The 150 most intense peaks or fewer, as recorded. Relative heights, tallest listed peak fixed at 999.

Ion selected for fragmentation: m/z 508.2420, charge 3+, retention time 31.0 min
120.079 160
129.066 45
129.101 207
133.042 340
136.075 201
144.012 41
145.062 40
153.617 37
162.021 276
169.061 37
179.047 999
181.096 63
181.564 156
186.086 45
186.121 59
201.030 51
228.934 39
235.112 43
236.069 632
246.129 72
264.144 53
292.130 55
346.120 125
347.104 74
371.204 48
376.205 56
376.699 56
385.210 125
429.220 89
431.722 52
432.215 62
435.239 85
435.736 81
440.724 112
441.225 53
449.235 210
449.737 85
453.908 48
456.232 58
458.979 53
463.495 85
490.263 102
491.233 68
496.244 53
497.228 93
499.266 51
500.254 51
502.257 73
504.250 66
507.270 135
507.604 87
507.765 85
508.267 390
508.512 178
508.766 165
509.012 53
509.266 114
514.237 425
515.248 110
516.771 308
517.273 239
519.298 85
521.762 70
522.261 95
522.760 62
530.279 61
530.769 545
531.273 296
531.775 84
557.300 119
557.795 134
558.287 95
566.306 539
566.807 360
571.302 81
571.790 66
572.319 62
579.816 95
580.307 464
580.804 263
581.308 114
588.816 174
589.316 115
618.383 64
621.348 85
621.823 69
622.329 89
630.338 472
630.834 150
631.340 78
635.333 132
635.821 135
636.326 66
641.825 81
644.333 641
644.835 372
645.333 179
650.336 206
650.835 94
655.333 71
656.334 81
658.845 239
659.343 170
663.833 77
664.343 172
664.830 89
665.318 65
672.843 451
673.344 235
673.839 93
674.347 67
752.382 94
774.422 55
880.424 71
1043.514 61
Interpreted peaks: 179.05: y1 +C(+57.02), 236.07: y2 +G, 514.24: b4, 385.21: b6 2+ +VR, 449.24: b7 2+ +Q, 530.77: b8 2+ +Y, 580.31: b9 2+ +V, 644.33: b10 2+ +Q, 672.84: b11 2+ +G, 346.12: y3-H2O, 347.10: y3-NH3, 752.38: b6-NH3, 376.21: b6-H2O 2+, 376.70: b6-NH3 2+, 880.42: b7-NH3, 440.72: b7-NH3 2+, 1043.51: b8-NH3, 521.76: b8-H2O 2+, 522.26: b8-NH3 2+, 571.30: b9-H2O 2+, 571.79: b9-NH3 2+, 635.33: b10-H2O 2+, 635.82: b10-NH3 2+, 663.83: b11-H2O 2+, 186.09: internal QG, 292.13: internal QY, 371.20: internal RDV, 499.27: internal DVRQ, 133.04: imm(C(cam)), 136.08: imm(Y), 441.23: b7-NH3 2+ iso1, 449.74: b7 2+ iso1, 522.76: b8-NH3 2+ iso1, 531.27: b8 2+ iso1, 531.78: b8 2+ iso2, 580.80: b9 2+ iso1, 581.31: b9 2+ iso2, 636.33: b10-NH3 2+ iso1, 644.84: b10 2+ iso1, 645.33: b10 2+ iso2, 673.34: b11 2+ iso1
Assignment: QNRDVRQYVQGC(+57.02), probability 99%
PTMs: carbamidomethylation on C12; Chemical formula: C61H99N23O21S; Calculated mass: 1521.7107 Da; Intensity explained: 49%; Bond coverage: 7 of 11; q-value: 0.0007; Protein match: Lysozyme C (LYZ, P61626); Location: 135-146; Residues whose order the peaks leave open: Q1-D4, V5-R6

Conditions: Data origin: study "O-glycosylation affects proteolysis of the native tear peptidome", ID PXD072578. The analysed material came from Homo sapiens. Conditions of this sample: material: tear fluid; extract: endogenous peptides (10 kDa filtrate). Data were acquired on peptides that had not been treated with a protease. Fragment spectra were generated by HCD and measured on Orbitrap Eclipse.